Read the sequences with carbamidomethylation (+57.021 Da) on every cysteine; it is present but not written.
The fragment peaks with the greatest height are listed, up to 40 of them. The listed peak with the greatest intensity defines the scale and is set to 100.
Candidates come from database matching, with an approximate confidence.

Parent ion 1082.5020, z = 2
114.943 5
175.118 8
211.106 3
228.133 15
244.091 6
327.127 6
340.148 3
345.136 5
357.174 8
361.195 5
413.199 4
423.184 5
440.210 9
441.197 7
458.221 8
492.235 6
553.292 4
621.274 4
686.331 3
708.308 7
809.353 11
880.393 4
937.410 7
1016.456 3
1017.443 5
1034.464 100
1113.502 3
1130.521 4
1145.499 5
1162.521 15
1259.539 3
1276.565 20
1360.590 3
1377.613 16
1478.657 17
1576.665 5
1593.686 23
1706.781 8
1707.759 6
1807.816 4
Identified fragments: 175.118 y1 +R; 361.195 y2 +W; 492.235 y3 +M; 621.274 y4 +E; 708.308 y5 +S; 809.353 y6 +T; 880.393 y7 +A; 937.410 y8 +G; 1034.464 y9 +P; 1162.521 y10 +Q; 1276.565 y11 +N; 1377.613 y12 +T; 1478.657 y13 +T; 1593.686 y14 +D; 1706.781 y15 +L; 1807.816 y16 +T; 228.133 b2 +LN; 357.174 b3 +E; 458.221 b4 +T; 686.331 b6 +LD; 1130.521 b10; 1016.456 y9-H2O; 1017.443 y9-NH3; 1145.499 y10-NH3; 1259.539 y11-NH3; 1360.590 y12-NH3; 1576.665 y14-NH3; 211.106 b2-NH3; 340.148 b3-NH3; 440.210 b4-H2O; 441.197 b4-NH3; 553.292 b5-H2O; 1113.502 b10-NH3; 244.091 int NE; 327.127 int NET-H2O; 345.136 int NET
Call: LNETLDTTNQPGATSEMWR [very high, 99%]
Modifications: none | Monoisotopic mass: 2162.9902 Da | Precursor error: -0.4 ppm | Share of listed intensity explained: 95% | Bond coverage: 17 of 18 | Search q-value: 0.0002 | Neutral mass: 2162.989 Da | Residues whose order the peaks leave open: L1-N2

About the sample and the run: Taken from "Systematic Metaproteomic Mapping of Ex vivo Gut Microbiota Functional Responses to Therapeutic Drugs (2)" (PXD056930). Sample conditions: organism: human gut metagenome; material: feces (ex vivo cultured gut microbiota). Peptides were produced with trypsin as the protease. Precursors were fragmented using HCD; instrument: Orbitrap Exploris 480.